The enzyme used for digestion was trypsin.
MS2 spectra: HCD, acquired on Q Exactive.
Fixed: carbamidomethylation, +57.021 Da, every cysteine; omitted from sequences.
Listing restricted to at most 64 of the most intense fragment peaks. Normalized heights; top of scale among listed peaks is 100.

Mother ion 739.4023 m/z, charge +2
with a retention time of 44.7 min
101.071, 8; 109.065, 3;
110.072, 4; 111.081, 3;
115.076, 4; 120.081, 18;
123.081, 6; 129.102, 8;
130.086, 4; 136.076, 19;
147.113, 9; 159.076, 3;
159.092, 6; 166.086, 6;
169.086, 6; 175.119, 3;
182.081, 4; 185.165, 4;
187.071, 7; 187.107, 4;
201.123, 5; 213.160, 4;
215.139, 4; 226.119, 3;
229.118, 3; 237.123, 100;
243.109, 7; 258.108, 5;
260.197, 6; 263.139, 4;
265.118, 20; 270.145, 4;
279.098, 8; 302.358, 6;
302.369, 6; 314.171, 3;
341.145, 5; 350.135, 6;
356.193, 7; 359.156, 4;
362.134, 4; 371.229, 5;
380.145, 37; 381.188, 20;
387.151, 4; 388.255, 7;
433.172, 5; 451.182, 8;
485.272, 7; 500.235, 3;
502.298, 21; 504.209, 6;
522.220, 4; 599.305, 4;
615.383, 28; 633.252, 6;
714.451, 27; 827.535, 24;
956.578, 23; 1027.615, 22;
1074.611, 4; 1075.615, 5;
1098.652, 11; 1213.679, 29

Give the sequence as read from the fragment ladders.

Neutral mass 1476.790 Da (precursor m/z 739.4023, 2+).

y ladder, read from the C-terminal end, beginning with water plus a proton (19.018):
y1 147.113: +128.095 = K
y2 260.197: +113.084 = L/I
y3 388.255: +128.058 = Q
y4 502.298: +114.043 = N
y5 615.383: +113.085 = L/I
y6 714.451: +99.068 = V
y7 827.535: +113.084 = L/I
y8 956.578: +129.043 = E
y9 1027.615: +71.037 = A
y10 1098.652: +71.037 = A
y11 1213.679: +115.027 = D
Mass difference, last y ion to MH+: 264.12 = a gap that could be T + Y

b series | from N-terminus | start H+ (1.007):
b2 265.118: +264.111 = a gap that could be T + Y
b3 380.145: +115.027 = D
b4 451.182: +71.037 = A
b5 522.220: +71.038 = A

Putting the steps together: (264.111 Da)DAAELVLNQLK. This is not a full sequence. L = Leu or Ile.

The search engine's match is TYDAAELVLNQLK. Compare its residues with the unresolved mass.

264.111 = TY (calculated 264.111)
The peptide's calculated mass is 1476.782 Da.

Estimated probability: 0.99
Annotated peaks: 101.071 Q immonium, 129.102 y1-H2O, 130.086 y1-NH3, 136.076 Y immonium, 147.113 y1, 159.076 DA-CO internal, 185.165 LV-CO internal, 187.071 DA internal, 213.160 LV internal, 237.123 a2, 243.109 NQ internal, 258.108 DAA internal, 260.197 y2, 265.118 b2, 279.098 YD internal, 314.171 AEL internal, 350.135 YDA internal, 356.193 LNQ internal, 362.134 b3-H2O, 371.229 y3-NH3, 380.145 b3, 387.151 DAAE internal, 388.255 y3, 433.172 b4-H2O, 451.182 b4, 485.272 y4-NH3, 502.298 y4, 504.209 b5-H2O, 522.220 b5, 615.383 y5, 633.252 b6-H2O, 714.451 y6, 827.535 y7, 956.578 y8, 1027.615 y9, 1098.652 y10, 1213.679 y11